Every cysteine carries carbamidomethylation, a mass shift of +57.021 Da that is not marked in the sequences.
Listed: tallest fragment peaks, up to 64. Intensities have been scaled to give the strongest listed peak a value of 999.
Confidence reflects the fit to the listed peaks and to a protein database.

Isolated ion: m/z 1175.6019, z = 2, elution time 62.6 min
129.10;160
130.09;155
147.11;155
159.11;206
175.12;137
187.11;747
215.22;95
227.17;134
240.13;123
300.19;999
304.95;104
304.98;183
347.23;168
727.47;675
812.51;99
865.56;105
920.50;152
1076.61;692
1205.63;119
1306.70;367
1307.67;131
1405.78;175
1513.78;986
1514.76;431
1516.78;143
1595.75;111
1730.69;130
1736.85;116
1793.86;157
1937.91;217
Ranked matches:
- SVLLGSGDSEVTEPDHPVLASIK (very strong, 99%)
Molecular formula: C102H168N26O37; Monoisotopic mass: 2349.2064 Da; Mass error: -7.3 ppm; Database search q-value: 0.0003; From protein: Zinc finger and BTB domain containing 2 (Zbtb2, Q3V3W4); Protein positions: 483-505; Precursor neutral mass: 2349.189 Da
Annotation: [(129.10, "y1-H2O"), (130.09, "y1-NH3"), (147.11, "y1"), (159.11, "a2"), (187.11, "b2"), (227.17, "internal-LL"), (300.19, "b3"), (347.23, "y3"), (727.47, "y7"), (1076.61, "y10"), (1205.63, "y11"), (1306.70, "y12"), (1405.78, "y13"), (1516.78, "y14-H2O"), (1736.85, "y16"), (1793.86, "y17"), (1937.91, "y19")]

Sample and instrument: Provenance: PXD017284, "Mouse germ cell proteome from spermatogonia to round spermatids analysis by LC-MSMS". Biological source: Mus musculus. Sample details: material: male germ cells; fraction: fraction 1. The protease here was trypsin. Instrument: Q Exactive HF; fragmentation: HCD.